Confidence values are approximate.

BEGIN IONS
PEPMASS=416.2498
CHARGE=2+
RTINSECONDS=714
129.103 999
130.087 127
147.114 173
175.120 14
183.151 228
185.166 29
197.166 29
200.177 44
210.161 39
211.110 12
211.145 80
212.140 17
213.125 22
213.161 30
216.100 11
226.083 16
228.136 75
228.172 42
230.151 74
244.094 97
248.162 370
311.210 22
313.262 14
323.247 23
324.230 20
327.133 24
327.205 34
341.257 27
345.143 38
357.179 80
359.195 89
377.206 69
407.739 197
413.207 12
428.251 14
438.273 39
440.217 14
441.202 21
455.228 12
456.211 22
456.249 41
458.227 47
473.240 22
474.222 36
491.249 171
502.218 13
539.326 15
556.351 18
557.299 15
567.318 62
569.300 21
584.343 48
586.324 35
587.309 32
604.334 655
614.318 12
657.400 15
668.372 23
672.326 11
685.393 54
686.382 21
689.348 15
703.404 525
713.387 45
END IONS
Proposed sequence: KVLNETK 0.99
Modified residues: none | Monoisotopic mass: 830.4862 Da | Precursor mass error: -1.3 ppm | Matched intensity: 89% | Bond coverage: 6 of 6 | Protein: DnaJ homolog subfamily A member 2-like (LOC113501015, A0A7E5WAV9) | Protein positions: 203-209 | Neutral mass: 830.485 Da | Stretches of unproven order: none
Ions assigned: 147.114 (y_1) | 248.162 (y_2) | 377.206 (y_3) | 491.249 (y_4) | 604.334 (y_5) | 703.404 (y_6) | 228.172 (b_2) | 341.257 (b_3) | 584.343 (b_5) | 685.393 (b_6) | 129.103 (y_1-18) | 130.087 (y_1-17) | 230.151 (y_2-18) | 359.195 (y_3-18) | 473.240 (y_4-18) | 474.222 (y_4-17) | 586.324 (y_5-18) | 587.309 (y_5-17) | 686.382 (y_6-17) | 210.161 (b_2-18) | 211.145 (b_2-17) | 323.247 (b_3-18) | 324.230 (b_3-17) | 438.273 (b_4-17) | 567.318 (b_5-17) | 668.372 (b_6-17) | 200.177 (a_2) | 313.262 (a_3) | 556.351 (a_5) | 657.400 (a_6) | 407.739 (parent-17(2+)) | 185.166 (int. VL-28) | 213.161 (int. VL) | 216.100 (int. NE-28) | 226.083 (int. NE-18) | 228.136 (int. LN) | 244.094 (int. NE) | 327.133 (int. NET-18) | 327.205 (int. VLN) | 345.143 (int. NET) | 357.179 (int. LNE) | 456.249 (int. VLNE) | 458.227 (int. LNET)

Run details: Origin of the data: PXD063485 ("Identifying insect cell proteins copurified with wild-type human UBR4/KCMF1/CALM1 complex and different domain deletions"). The sample comes from Trichoplusia ni. Recorded for this sample: strain: High Five cells; material: purified recombinant human UBR4/KCMF1/CALM1 complex with copurified insect proteins; extract: HisTrap affinity and size-exclusion purification. Proteins were cut into peptides with trypsin. Acquired on Orbitrap Exploris 480 with HCD.